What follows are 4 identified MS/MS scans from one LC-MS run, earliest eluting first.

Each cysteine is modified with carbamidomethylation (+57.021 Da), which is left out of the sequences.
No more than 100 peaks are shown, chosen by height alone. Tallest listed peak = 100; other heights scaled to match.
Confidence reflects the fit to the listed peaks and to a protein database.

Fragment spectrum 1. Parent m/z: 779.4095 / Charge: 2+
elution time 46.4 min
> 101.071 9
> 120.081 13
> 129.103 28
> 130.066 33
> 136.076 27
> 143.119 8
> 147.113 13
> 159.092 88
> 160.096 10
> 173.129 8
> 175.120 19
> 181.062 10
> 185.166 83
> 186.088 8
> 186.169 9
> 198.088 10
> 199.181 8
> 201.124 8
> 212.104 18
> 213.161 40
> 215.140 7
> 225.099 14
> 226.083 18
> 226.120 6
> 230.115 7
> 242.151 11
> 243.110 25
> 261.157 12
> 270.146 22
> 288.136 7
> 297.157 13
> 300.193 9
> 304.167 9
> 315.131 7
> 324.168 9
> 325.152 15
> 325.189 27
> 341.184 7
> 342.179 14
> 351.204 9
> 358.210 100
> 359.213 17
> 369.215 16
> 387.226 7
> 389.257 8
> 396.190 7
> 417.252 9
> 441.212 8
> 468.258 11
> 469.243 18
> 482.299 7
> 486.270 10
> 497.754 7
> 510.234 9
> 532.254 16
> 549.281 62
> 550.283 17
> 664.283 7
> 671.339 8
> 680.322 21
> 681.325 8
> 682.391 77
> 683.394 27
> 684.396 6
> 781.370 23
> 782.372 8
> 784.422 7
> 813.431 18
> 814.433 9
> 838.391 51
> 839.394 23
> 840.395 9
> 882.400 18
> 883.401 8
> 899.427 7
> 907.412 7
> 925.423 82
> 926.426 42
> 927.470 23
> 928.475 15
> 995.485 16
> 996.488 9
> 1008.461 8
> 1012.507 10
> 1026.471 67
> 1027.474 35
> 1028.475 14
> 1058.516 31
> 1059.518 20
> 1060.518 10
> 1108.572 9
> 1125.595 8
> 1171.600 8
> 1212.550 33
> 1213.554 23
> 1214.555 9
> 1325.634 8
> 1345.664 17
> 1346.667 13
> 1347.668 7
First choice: LVSSLMNMPVQPNK
Posterior probability: 0.99
Bond coverage: 11 of 13
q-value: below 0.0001
Measured neutral mass: 1556.804 Da
Fragment assignments: 101.071 is Imm-Q, 129.103 is y_1-H2O, 147.113 is y_1, 185.166 is a_2, 186.169 is a_2 iso1, 213.161 is b_2, 261.157 is y_2, 300.193 is b_3, 325.189 is int(PVQ), 341.184 is y_3-NH3, 358.210 is y_3, 359.213 is y_3 iso1, 369.215 is b_4-H2O, 387.226 is b_4, 468.258 is y_4-H2O, 469.243 is y_4-NH3, 482.299 is b_5-H2O, 486.270 is y_4, 682.391 is y_6, 683.394 is y_6 iso1, 684.396 is y_6 iso2, 813.431 is y_7, 814.433 is y_7 iso1, 927.470 is y_8, 928.475 is y_8 iso1, 1058.516 is y_9, 1059.518 is y_9 iso1, 1060.518 is y_9 iso2, 1171.600 is y_10, 1345.664 is y_12, 1346.667 is y_12 iso1, 1347.668 is y_12 iso2
Likely interfering peptide: QNVADNKEIIWTSGTMPNYR/3 at m/z 779.71, with 175.120 is y_1, 243.110 is b_2, 342.179 is b_3, 549.281 is y_4, 680.322 is y_5, 781.370 is y_6, 838.391 is y_7, 899.427 is b_8, 925.423 is y_8, 1012.507 is b_9, 1026.471 is y_9, 1125.595 is b_10, 1212.550 is y_10, 1325.634 is y_11

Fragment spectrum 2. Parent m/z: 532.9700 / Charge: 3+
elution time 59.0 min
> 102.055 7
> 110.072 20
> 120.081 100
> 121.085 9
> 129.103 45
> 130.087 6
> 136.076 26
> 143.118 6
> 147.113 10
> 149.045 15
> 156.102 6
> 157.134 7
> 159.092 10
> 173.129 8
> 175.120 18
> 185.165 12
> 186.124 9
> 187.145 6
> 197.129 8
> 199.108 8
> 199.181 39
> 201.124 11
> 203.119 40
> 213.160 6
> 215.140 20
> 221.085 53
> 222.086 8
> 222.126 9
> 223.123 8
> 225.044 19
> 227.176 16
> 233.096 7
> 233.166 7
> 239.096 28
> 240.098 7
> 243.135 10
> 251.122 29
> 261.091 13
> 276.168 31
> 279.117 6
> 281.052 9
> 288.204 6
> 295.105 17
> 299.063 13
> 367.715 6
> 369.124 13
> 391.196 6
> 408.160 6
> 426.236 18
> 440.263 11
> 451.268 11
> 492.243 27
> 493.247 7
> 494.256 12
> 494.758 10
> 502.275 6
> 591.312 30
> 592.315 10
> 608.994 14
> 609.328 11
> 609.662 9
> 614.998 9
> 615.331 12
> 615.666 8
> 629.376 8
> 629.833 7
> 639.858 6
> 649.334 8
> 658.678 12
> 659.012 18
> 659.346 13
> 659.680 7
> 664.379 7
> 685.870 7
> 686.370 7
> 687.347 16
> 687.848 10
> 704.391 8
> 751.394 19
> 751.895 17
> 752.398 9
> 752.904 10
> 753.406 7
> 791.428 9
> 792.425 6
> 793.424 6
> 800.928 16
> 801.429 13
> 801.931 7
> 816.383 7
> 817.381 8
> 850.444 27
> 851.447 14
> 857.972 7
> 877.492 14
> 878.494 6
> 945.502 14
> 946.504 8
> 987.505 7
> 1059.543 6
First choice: ILPTLNPGSIVTDTR
Posterior probability: 0.99
Bond coverage: 10 of 14
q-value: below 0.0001
Measured neutral mass: 1595.888 Da
Fragment assignments: 175.120 is y_1, 199.181 is a_2, 227.176 is b_2, 276.168 is y_2, 391.196 is y_3, 492.243 is y_4, 493.247 is y_4 iso1, 591.312 is y_5, 592.315 is y_5 iso1, 685.870 is y_13²⁺, 686.370 is y_13²⁺ iso1, 704.391 is y_6, 791.428 is y_7, 792.425 is y_7 iso1, 793.424 is y_7 iso2, 945.502 is y_9, 946.504 is y_9 iso1, 1059.543 is y_10

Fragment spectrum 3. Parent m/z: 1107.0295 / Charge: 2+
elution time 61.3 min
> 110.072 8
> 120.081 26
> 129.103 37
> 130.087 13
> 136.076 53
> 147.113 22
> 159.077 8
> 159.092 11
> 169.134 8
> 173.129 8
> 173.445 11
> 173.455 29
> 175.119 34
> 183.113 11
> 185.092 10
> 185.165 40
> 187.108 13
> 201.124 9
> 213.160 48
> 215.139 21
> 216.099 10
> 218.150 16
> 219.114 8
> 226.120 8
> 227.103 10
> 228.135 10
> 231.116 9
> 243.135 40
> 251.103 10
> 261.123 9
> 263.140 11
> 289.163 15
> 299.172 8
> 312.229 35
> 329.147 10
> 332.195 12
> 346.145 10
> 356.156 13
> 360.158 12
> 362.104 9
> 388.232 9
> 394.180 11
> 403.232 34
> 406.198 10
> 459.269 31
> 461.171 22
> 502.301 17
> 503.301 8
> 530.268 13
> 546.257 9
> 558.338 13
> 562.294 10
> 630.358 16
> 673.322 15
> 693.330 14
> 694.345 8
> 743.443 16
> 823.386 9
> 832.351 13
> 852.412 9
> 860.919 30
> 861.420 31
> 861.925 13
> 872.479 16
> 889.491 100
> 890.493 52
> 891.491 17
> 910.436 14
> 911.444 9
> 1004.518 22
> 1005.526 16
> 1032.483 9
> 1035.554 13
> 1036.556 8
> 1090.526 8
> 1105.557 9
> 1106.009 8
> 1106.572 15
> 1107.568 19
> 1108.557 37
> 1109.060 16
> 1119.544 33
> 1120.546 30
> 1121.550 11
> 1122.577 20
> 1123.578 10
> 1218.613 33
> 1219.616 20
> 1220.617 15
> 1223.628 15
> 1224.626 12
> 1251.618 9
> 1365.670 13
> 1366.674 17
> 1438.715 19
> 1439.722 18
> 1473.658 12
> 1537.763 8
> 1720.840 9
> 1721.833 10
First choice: LEYSPSGNFVDDPSFVAVNR
Posterior probability: 0.99
Bond coverage: 12 of 19
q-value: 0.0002
Measured neutral mass: 2212.044 Da
Fragment assignments: 120.081 is Imm-F, 136.076 is Imm-Y, 175.119 is y_1, 215.139 is a_2, 243.135 is b_2, 289.163 is y_2, 329.147 is int(SPSG), 356.156 is int(PSGN), 388.232 is y_3, 406.198 is b_3, 459.269 is y_4, 558.338 is y_5, 852.412 is y_16-NH3²⁺, 860.919 is y_16²⁺, 861.420 is y_16²⁺ iso1, 861.925 is y_16²⁺ iso2, 889.491 is y_8, 890.493 is y_8 iso1, 891.491 is y_8 iso2, 1004.518 is y_9, 1005.526 is y_9 iso1, 1119.544 is y_10, 1120.546 is y_10 iso1, 1121.550 is y_10 iso2, 1218.613 is y_11, 1219.616 is y_11 iso1, 1220.617 is y_11 iso2, 1720.840 is y_16, 1721.833 is y_16 iso1

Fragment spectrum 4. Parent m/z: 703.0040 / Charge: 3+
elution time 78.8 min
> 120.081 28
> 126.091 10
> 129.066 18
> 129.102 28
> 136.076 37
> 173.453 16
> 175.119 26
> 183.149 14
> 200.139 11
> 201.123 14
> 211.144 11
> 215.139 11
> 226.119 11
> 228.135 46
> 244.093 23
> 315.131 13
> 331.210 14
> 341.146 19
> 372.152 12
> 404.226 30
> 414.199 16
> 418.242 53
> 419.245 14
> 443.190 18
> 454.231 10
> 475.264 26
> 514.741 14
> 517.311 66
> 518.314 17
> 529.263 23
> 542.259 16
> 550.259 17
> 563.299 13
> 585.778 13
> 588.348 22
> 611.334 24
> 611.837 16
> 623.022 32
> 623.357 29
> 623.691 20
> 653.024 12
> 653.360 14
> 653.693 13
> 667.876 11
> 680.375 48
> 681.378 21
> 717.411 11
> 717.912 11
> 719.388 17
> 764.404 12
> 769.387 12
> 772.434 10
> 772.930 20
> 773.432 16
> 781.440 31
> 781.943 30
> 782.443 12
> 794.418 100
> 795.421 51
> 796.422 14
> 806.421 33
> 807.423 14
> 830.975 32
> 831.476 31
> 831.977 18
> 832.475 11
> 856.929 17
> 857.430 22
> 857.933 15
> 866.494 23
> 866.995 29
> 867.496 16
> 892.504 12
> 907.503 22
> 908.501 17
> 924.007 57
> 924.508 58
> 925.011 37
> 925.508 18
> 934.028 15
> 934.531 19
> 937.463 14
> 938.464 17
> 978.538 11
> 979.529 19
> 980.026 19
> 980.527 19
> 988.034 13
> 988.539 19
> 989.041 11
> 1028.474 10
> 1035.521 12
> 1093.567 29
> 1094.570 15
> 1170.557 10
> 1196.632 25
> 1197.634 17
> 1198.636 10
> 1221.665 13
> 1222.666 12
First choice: MPDLNAASVEAAMSMIAGTAR
Posterior probability: 0.90
Bond coverage: 8 of 20
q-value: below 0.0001
Measured neutral mass: 2105.990 Da
Fragment assignments: 175.119 is y_1, 404.226 is y_4, 475.264 is y_5, 588.348 is y_6, 719.388 is y_7, 806.421 is y_8, 807.423 is y_8 iso1, 937.463 is y_9, 1028.474 is b_10, 1170.557 is b_12

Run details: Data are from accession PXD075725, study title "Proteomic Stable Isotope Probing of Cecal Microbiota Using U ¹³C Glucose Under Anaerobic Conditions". Sample details: organism: mouse cecal microbiota; treatment: 100% U-13C glucose labelling; medium: deoxygenated M9 medium with 0.3 g/L sodium thioglycolate; setting: anaerobic incubation. Proteins were proteolysed with trypsin. Instrument and fragmentation method: Orbitrap Fusion Lumos, HCD.